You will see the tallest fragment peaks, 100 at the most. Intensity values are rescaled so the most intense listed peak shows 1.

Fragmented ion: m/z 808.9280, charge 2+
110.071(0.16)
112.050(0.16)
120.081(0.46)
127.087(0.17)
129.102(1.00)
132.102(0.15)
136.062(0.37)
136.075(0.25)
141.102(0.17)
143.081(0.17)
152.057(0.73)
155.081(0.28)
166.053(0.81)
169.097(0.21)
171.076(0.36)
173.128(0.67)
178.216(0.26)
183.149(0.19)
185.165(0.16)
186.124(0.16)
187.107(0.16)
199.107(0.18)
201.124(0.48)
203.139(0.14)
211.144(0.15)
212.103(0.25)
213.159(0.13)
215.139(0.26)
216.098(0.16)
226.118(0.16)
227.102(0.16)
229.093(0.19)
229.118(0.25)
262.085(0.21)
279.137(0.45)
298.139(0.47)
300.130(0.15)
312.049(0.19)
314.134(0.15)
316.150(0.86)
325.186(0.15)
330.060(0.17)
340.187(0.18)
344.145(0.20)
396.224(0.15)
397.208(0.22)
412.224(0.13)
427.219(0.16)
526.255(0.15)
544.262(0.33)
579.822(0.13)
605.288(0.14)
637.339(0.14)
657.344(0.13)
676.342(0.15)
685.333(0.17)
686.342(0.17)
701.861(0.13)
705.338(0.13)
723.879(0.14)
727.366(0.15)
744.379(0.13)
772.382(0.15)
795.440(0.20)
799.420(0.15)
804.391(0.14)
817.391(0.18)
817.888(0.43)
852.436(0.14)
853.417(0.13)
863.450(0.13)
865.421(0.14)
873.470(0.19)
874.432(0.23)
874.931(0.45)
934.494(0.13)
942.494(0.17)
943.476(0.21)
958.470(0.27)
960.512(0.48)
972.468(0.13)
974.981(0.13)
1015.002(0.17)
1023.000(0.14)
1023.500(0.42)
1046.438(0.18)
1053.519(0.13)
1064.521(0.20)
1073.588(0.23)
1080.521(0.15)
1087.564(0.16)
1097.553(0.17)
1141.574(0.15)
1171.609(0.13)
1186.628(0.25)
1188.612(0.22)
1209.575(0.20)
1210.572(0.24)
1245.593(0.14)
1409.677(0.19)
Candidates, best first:
1) SLDLDISKTNVNGGAI	confident, 99%
Modifications: none
Elemental formula: C68H117N19O26
Calculated monoisotopic mass: 1615.8417 Da
Mass error: -0.2 ppm
Intensity explained: 25%
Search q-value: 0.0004
Protein match: 3-ketoacyl-CoA thiolase, mitochondrial (ACAA2, P42765)
Protein positions: 333-348
Species: Homo sapiens
Neutral mass: 1615.841 Da
Assigned peaks:
- y(1)+, 132.102
- a(2)+, 173.128
- b(2)+, 201.124
- y(2)+, 203.139
- int. NGG, 229.093
- b(3)-H2O+, 298.139
- int. NGGA, 300.130
- b(3)+, 316.150
- int. DLD, 344.145
- b(5)-H2O+, 526.255
- b(5)+, 544.262
- b(6)+, 657.344
- b(7)+, 744.379
- y(10)-H2O+, 942.494
- y(10)-NH3+, 943.476
- y(10)+, 960.512
- y(11)+, 1073.588
- b(10)+, 1087.564
- b(11)+, 1186.628
- y(12)+, 1188.612

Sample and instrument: Sample source (organism): Homo sapiens. Sample conditions: extract: HLA-I bound peptides (immunoprecipitation). There was no protease digestion in this experiment. Peptides were fragmented with HCD and the spectra were recorded on Orbitrap Fusion Lumos.